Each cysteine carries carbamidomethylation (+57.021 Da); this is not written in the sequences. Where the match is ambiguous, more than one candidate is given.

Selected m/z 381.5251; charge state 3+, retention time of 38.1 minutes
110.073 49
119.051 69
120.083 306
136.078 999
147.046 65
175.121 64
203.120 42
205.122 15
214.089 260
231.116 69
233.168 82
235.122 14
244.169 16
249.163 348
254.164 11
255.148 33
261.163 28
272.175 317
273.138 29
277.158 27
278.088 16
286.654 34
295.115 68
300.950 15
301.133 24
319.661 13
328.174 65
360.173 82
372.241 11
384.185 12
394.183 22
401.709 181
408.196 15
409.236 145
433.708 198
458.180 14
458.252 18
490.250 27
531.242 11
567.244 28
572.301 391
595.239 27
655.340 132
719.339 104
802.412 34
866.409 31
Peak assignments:
| m/z | ion |
|---|---|
| 175.12 | y1 +R |
| 272.18 | y2 +P |
| 409.24 | y3 +H |
| 205.12 | y3^2+ |
| 572.30 | y4 +Y |
| 286.65 | y4^2+ |
| 719.34 | y5 +M(ox) |
| 360.17 | y5^2+ |
| 866.41 | y6 +F |
| 433.71 | y6^2+ |
| 490.25 | y7^2+ +I |
| 277.16 | b2 +YI |
| 254.16 | y2-H2O |
| 255.15 | y2-NH3 |
| 655.34 | y5-CH4SO |
| 328.17 | y5-CH4SO^2+ |
| 802.41 | y6-CH4SO |
| 401.71 | y6-CH4SO^2+ |
| 458.25 | y7-CH4SO^2+ |
| 249.16 | a2 |
| 233.17 | internal IF-CO |
| 235.12 | internal HP |
| 261.16 | internal IF |
| 273.14 | internal YH-CO |
| 295.12 | internal FM(ox) |
| 301.13 | internal YH |
| 458.18 | internal FM(ox)Y |
| 595.24 | internal FM(ox)YH |
| 110.07 | imm H |
| 120.08 | imm F |
| 136.08 | imm Y |
Candidate: YIFM(ox)YHPR [0.99]
Modified residues: oxidation on M4; Molecular formula: C55H75N13O12S; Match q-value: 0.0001; From protein: Arginine deiminase (arcA, A0AAW8RAT9); Precursor neutral mass: 1141.553 Da

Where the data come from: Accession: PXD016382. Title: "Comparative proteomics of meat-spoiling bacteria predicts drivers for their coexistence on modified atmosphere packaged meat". Sample details: material: bacterial cells; medium: meat simulation medium; time: exponential growth phase. Enzyme: trypsin. The instrument was Q Exactive HF-X, and the fragmentation method was HCD.